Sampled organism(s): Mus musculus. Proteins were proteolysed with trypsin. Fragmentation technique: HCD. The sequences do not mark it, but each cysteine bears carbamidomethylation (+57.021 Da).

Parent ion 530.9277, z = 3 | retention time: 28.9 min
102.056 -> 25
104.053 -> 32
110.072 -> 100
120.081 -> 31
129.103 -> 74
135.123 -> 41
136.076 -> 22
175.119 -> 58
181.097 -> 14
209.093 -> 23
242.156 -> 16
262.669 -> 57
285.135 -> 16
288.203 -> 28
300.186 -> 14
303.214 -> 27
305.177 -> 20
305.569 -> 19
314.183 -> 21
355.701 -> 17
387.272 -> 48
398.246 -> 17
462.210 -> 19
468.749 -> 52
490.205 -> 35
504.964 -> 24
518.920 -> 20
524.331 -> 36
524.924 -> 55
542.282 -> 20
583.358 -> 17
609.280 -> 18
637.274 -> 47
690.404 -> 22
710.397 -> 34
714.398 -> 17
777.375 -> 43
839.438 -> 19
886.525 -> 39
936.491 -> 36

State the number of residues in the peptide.
Length: 14 residues.

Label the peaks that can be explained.
y1 175.119, y2 288.203, y3 387.272, y4 524.331, y4 2+ 262.669, y6 710.397, y6 2+ 355.701, y7 839.438, y8 936.491, y8 2+ 468.749, y9 2+ 542.282, b2-H2O 209.093, b5-H2O 490.205, b6-H2O 637.274, a1 102.056, precursor-H2O 3+ 524.924, int HF 285.135, immonium H 110.072, immonium F 120.081

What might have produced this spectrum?
EPGSHFPEGEHVIR (prob. 0.99)

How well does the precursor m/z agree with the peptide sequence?
The m/z should be 530.9268 in theory, so the error is +1.6 ppm.

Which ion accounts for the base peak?
m/z 110.072 = immonium H; the immonium ion of histidine.